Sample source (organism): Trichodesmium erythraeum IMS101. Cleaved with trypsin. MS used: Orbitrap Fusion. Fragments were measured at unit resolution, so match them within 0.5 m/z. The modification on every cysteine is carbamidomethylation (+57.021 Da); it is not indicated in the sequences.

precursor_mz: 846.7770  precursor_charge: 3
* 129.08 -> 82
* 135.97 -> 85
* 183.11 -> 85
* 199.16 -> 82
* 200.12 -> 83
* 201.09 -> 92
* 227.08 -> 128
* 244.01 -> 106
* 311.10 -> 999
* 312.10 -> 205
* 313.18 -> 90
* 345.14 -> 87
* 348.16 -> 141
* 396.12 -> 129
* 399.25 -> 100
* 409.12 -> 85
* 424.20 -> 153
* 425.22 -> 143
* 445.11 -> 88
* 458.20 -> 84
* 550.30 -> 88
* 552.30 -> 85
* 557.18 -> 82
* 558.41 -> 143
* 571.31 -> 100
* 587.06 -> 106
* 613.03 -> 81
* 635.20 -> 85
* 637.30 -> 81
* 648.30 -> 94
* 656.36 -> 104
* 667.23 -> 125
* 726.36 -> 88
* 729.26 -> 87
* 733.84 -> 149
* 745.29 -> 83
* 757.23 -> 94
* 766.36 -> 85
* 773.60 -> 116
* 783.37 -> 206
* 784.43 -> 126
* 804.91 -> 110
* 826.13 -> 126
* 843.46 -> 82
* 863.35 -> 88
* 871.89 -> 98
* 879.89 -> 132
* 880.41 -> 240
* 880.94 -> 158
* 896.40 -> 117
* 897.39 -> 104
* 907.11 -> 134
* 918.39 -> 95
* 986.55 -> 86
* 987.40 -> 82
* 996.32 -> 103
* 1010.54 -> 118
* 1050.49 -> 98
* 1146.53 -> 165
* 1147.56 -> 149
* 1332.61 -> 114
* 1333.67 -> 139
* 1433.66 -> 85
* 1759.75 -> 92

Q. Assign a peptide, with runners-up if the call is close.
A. [Gln->pyro-Glu]-QAQLQDLPDITWHLIGHLQSNK (confidence 99%)

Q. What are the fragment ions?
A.
129.08: y1-H2O
183.11: b2
311.10: b3
348.16: y3
424.20: b4
445.11: y11+++
458.20: y4-H2O
552.30: b5
571.31: y5-H2O
587.06: y15+++
667.23: b6
726.36: y6
766.36: y7-NH3
783.37: y7
784.43: y7 iso1
880.41: y15++
896.40: y8
907.11: b16++
1146.53: y10
1147.56: y10 iso1
1332.61: y11
1433.66: y12